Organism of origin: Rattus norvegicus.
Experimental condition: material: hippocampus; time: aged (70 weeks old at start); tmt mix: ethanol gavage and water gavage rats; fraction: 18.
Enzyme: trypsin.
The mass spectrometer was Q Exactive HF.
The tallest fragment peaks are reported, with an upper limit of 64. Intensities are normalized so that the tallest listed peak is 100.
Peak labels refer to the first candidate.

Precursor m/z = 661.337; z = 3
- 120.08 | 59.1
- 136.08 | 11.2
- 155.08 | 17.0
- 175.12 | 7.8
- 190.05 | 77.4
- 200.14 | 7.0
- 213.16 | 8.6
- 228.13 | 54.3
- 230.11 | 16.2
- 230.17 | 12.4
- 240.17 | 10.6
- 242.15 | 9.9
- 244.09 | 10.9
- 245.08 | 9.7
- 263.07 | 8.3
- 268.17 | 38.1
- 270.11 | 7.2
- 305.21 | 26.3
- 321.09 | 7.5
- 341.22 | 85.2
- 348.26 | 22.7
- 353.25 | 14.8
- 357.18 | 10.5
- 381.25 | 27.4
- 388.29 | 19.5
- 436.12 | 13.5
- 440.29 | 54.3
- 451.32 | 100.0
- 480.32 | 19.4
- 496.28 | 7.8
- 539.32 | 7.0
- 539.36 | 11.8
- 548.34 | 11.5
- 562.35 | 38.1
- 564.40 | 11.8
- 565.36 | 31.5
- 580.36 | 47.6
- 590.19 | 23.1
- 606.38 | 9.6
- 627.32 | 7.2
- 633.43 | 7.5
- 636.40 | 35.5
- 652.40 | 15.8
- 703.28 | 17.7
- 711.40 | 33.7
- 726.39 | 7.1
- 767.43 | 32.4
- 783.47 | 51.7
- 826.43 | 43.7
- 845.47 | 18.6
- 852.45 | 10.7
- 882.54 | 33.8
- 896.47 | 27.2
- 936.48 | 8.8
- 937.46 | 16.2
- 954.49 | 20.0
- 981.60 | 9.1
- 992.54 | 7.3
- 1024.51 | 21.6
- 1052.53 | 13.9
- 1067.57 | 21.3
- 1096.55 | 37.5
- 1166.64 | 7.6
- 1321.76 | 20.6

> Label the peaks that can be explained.
190.05 [b_1]; 268.17 [int. PGL]; 270.11 [int. DPG]; 305.21 [tag ion]; 321.09 [b_2]; 341.22 [int. VLQ]; 357.18 [int. LQD]; 381.25 [int. PGLL]; 436.12 [b_3]; 451.32 [y_1]; 480.32 [int. PGLLV]; 562.35 [y_2-H2O]; 580.36 [y_2]; 590.19 [b_5]; 703.28 [b_6]; 711.40 [y_3]; 826.43 [y_4]; 936.48 [y_5-H2O]; 937.46 [y_5-NH3]; 954.49 [y_5]; 1067.57 [y_6]; 1166.64 [y_7]

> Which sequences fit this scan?
(+42.01)-M(+15.99)MDPGLLVLQDMEK(+304.21)
Certainty: 0.95

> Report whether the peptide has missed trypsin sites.
No missed sites.

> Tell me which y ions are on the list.
y1, y2, y3, y4, y5, y6 and y7.

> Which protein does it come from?
N-acylglucosamine 2-epimerase (Renbp, A6KRT2), residues 1 to 14.

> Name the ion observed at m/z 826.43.
The peak at m/z 826.43 comes from y_4, that is, the last 4 residues (DMEK), charge 1+.